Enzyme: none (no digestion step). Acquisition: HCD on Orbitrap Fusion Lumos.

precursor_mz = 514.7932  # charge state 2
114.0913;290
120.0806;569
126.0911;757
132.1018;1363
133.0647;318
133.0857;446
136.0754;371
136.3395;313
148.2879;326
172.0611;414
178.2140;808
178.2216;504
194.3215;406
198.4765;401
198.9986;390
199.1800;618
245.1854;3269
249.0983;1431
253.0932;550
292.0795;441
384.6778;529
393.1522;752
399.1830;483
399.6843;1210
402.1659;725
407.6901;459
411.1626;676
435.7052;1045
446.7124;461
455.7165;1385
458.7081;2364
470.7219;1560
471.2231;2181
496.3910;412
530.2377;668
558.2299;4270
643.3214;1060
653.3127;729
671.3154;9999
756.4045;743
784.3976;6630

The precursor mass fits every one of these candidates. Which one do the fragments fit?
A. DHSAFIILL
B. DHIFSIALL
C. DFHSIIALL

It's A: DHSAFIILL.

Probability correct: 0.99
Explained peaks: 114.0913: y1-18; 120.0806: Imm-F; 132.1018: y1; 245.1854: y2; 253.0932: b2; 393.1522: b4-18; 411.1626: b4; 530.2377: a5; 558.2299: b5; 643.3214: a6; 671.3154: b6; 756.4045: a7; 784.3976: b7